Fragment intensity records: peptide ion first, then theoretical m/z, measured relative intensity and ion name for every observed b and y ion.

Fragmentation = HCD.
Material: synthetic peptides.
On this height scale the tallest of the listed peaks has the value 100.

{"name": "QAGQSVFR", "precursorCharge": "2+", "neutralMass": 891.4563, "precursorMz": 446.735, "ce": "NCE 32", "peakList": [[175.119, 34, "y1"], [200.103, 7, "b2"], [257.124, 22, "b3"], [322.187, 49, "y2"], [421.256, 25, "y3"], [508.288, 92, "y4"], [636.346, 13, "y5"], [693.368, 100, "y6"], [718.352, 2, "b7"], [764.405, 26, "y7"]]}

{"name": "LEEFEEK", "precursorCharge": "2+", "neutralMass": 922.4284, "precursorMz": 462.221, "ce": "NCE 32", "peakList": [[147.113, 24, "y1"], [243.134, 49, "b2"], [276.155, 50, "y2"], [372.177, 4, "b3"], [405.198, 23, "y3"], [552.266, 42, "y4"], [681.309, 100, "y5"], [810.352, 82, "y6"]]}

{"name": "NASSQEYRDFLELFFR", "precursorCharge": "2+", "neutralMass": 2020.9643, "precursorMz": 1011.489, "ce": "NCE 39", "peakList": [[175.119, 100, "y1"], [186.087, 61, "b2"], [273.119, 16, "b3"], [322.187, 22, "y2"], [469.256, 35, "y3"], [582.340, 62, "y4"], [703.367, 49, "y10++"], [711.382, 19, "y5"], [824.466, 20, "y6"], [936.417, 13, "b8"], [971.535, 68, "y7"], [1051.444, 37, "b9"], [1086.562, 42, "y8"], [1198.512, 14, "b10"], [1311.596, 11, "b11"], [1440.639, 71, "b12"], [1553.723, 10, "b13"], [1700.792, 10, "b14"]]}

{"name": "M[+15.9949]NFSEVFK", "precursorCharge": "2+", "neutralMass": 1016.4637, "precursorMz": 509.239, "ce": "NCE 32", "peakList": [[147.113, 56, "y1"], [262.086, 42, "b2"], [294.181, 93, "y2"], [378.700, 1, "y6++"], [393.250, 32, "y3"], [409.154, 19, "b3"], [496.186, 1, "b4"], [522.292, 26, "y4"], [609.324, 100, "y5"], [625.229, 4, "b5"], [724.297, 2, "b6"], [756.393, 63, "y6"], [870.436, 27, "y7"]]}

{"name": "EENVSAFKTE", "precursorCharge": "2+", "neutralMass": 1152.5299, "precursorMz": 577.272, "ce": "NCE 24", "peakList": [[249.108, 10, "y2"], [259.092, 10, "b2"], [373.135, 10, "b3"], [377.203, 20, "y3"], [472.204, 10, "b4"], [524.271, 20, "y4"], [595.309, 20, "y5"], [682.341, 100, "y6"], [895.452, 20, "y8"]]}

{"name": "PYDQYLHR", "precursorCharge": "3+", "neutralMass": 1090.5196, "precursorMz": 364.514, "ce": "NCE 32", "peakList": [[156.593, 9, "y2++"], [175.119, 91, "y1"], [261.123, 24, "b2"], [312.178, 100, "y2"], [376.150, 40, "b3"], [425.262, 55, "y3"], [504.209, 17, "b4"], [588.325, 36, "y4"], [716.384, 22, "y5"], [831.411, 32, "y6"]]}